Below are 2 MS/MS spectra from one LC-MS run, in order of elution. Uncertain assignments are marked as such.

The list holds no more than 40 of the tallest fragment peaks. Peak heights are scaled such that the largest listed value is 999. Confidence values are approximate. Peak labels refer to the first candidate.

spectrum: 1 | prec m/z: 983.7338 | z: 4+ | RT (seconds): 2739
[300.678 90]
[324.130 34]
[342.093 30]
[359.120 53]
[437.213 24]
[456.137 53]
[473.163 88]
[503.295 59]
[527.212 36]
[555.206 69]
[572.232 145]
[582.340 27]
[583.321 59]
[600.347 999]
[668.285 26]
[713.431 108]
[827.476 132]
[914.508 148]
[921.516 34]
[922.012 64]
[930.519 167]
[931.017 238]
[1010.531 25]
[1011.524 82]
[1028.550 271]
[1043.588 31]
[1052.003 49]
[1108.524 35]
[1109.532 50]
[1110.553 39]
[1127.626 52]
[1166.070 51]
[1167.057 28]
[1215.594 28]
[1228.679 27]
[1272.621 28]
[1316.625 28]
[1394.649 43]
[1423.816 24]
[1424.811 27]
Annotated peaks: no assignments
Sequence: unknown

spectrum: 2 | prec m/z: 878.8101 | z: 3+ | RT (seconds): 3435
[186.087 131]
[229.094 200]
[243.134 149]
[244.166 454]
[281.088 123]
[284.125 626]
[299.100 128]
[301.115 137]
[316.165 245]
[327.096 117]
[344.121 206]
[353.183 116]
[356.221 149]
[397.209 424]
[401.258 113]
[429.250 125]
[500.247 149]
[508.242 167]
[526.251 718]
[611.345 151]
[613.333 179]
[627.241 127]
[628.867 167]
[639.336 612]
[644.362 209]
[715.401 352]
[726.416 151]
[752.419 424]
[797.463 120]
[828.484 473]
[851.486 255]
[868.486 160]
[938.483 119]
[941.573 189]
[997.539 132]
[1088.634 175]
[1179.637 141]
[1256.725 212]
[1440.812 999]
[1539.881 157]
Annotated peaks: 244.166 y2; 644.362 y6; 715.401 y7; 828.484 y8; 941.573 y9; 1088.634 y10; 1256.725 y12; 628.867 y12²⁺; 1440.812 y14; 1539.881 y15; 229.094 b2; 344.121 b3; 627.241 b6; 327.096 b3-NH3; 243.134 int EL; 284.125 int ADP; 316.165 int PAF; 353.183 int PSPA; 356.221 int LEL; 397.209 int PGEL; 429.250 int PAFI; 526.251 int PGELE; 613.333 int PSPAFI; 639.336 int PGELEL
Sequence: [+43.0058]-NADPGELELIVPSPAFILAAESLPK
How sure: likely

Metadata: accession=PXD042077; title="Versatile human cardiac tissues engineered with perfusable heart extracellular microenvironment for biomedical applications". Sample organism: Sus scrofa domesticus. Porcine hearts decellularized and processed to ECM hydrogel; bottom-up proteomics digestion; LC-MS/MS on Q Exactive HF. Digest: trypsin. Fragmentation was carried out by HCD, with Q Exactive HF as the instrument.